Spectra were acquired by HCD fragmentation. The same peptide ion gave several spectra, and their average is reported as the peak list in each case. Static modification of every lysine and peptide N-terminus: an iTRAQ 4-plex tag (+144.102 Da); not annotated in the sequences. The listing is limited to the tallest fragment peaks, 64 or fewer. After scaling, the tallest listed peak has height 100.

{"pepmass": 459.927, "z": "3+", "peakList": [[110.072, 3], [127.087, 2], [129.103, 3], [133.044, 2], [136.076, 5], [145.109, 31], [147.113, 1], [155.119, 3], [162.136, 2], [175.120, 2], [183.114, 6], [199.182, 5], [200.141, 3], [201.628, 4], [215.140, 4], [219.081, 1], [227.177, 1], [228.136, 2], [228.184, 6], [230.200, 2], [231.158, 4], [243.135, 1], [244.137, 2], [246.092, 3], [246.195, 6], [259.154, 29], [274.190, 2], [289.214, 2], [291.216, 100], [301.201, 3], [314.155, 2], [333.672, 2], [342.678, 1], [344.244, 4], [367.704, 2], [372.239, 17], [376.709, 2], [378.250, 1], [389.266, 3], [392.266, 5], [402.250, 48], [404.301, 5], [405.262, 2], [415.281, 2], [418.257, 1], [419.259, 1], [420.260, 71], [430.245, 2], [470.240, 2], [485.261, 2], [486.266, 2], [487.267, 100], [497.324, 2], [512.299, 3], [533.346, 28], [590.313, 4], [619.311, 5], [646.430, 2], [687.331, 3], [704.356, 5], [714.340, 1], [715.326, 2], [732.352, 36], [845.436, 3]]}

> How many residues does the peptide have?
Residue count: 9.

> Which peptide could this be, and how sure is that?
NLDMNLLEK (confident)

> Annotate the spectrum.
b3 487.267; y1 291.216; y2 420.260; y2-H2O 402.250; b5 732.352; cleaved tag 145.109; b1 259.154; y3 533.346; b2 372.239; a5 704.356; int. LL-CO 199.182; a2 344.244; int. LE-CO 215.140; a1 231.158; y2-H2O++ 201.628; b6 845.436; int. NL-CO 200.141; int. MN 246.092; y4 646.430; b5-NH3 715.326; int. NL 228.136; b3-NH3 470.240; y1-NH3 274.190; int. LE 243.135; int. LL 227.177; b5-H2O 714.340

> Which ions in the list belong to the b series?
b1, b2, b3, b5 and b6.